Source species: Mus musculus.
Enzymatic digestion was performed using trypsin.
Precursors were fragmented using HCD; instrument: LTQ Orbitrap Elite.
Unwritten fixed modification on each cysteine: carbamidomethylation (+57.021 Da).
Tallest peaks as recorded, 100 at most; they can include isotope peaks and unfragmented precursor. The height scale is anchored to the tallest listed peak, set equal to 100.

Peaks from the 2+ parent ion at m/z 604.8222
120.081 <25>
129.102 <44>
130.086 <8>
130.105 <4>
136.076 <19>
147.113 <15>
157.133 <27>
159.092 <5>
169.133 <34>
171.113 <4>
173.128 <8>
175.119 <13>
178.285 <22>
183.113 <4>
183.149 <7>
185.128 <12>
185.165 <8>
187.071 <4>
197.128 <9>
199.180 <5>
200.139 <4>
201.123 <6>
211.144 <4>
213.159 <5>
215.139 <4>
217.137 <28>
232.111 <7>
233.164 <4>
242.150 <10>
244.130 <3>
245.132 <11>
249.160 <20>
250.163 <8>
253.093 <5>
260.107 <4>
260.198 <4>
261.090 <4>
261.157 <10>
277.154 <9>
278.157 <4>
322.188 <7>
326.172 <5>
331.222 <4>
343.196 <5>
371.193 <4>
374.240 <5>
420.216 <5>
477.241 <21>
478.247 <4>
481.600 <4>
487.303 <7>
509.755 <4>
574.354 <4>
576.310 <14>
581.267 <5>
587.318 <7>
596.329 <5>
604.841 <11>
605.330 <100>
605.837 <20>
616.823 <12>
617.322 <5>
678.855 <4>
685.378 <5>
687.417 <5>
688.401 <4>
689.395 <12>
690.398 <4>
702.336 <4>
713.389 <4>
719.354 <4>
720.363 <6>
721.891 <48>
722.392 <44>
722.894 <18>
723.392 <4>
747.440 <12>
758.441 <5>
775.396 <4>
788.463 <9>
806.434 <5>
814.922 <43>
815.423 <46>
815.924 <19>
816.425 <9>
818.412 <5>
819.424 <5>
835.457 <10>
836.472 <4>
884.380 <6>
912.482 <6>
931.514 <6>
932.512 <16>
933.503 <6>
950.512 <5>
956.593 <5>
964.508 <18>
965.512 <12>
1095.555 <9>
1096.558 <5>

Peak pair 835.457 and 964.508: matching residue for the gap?
The gap equals 129.051 and corresponds to glutamate (E), which has a residue mass of 129.043.

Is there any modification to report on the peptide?
Modifications to report: none.

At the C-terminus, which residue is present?
K, lysine.

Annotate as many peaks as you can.
- 147.11: y1 +K
- 261.16: y2 +N
- 374.24: y3 +I
- 574.35: y5 +SL
- 688.40: y6 +N
- 835.46: y7 +F
- 964.51: y8 +E
- 1095.56: y9 +M
- 245.13: b2 +LM
- 129.10: y1-H2O
- 130.09: y1-NH3
- 244.13: y2-NH3
- 217.14: a2
- 120.08: imm(F)
- 130.11: y1-H2O isotope
- 965.51: y8 isotope
- 1096.56: y9 isotope

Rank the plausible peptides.
1. LMEFNSLINK | 99%